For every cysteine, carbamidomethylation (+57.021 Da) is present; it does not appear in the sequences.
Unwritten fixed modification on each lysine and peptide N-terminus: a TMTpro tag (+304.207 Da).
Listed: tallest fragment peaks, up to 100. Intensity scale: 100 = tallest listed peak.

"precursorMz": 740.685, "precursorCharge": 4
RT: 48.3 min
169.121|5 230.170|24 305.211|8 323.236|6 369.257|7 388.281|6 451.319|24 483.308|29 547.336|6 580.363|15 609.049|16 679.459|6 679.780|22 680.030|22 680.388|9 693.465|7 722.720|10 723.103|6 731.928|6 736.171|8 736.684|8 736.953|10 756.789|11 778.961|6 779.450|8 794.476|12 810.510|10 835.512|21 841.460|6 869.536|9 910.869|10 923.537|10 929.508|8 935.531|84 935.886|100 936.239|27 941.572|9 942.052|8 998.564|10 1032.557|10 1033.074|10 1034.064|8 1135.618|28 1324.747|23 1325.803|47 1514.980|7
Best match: KIDQEGKIPDETLEK [0.99]
Mods: only the fixed ones
Formula: C107[13C]28H227N23[15N]8O40
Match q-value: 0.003
Order not fixed by the main ion series: I2-D3, E5-I8, P9-D10, E11-L13
Annotated peaks: b1++ = 369.257; y1 = 451.319; b3++ = 483.308; b4++ = 547.336; y2 = 580.363; b8+++ = 609.049; y5 = 923.537; y7 = 1135.618

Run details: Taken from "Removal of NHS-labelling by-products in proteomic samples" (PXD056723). Organisms in this study: Homo sapiens and Bos taurus. Conditions of this sample: strain: Expi293; material: cell line tryptic peptides; treatment: Tris quench. The protease here was trypsin. Instrument: Orbitrap Ascend (fragmentation by HCD).